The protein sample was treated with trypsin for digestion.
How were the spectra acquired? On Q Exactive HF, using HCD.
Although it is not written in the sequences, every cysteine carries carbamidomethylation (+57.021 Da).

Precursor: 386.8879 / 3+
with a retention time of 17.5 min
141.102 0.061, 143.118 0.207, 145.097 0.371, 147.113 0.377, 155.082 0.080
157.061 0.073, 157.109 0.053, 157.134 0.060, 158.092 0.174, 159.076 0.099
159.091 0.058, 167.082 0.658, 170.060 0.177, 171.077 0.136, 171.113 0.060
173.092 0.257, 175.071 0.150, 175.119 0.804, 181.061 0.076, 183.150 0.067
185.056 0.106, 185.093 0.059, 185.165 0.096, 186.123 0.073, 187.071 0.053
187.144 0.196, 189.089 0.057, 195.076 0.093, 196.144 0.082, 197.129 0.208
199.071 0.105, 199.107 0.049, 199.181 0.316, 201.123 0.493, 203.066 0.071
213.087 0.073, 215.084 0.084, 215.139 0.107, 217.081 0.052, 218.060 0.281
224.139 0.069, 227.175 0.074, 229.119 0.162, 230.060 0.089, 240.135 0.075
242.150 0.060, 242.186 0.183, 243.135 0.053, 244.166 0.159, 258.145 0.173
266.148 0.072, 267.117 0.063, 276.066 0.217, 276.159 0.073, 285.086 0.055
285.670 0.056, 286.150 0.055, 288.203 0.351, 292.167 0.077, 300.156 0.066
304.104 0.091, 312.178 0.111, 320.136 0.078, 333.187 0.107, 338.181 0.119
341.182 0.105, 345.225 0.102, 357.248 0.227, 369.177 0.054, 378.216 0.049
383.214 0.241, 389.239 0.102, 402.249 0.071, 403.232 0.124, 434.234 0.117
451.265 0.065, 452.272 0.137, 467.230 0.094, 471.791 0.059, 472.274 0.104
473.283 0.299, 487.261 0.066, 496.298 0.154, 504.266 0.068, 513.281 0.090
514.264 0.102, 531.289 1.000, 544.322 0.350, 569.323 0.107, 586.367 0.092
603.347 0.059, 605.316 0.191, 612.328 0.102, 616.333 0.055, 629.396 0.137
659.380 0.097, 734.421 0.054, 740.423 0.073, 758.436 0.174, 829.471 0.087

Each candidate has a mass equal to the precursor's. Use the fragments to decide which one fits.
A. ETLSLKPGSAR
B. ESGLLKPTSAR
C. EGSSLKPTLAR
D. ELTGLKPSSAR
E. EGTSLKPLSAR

Chosen: B (ESGLLKPTSAR).

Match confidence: high
Explained peaks:
* 531.289 = y5
* 175.119 = y1
* 158.092 = y1-NH3
* 258.145 = int SGL
* 434.234 = y4
* 333.187 = y3
* 199.071 = b2-H2O
* 514.264 = y5-NH3
* 659.380 = y6
* 513.281 = y5-H2O
* 240.135 = int SGL-H2O
* 266.148 = y5++
* 471.791 = y9++
* 189.089 = a2
* 369.177 = b4-H2O
* 157.109 = y1-H2O
* 217.081 = b2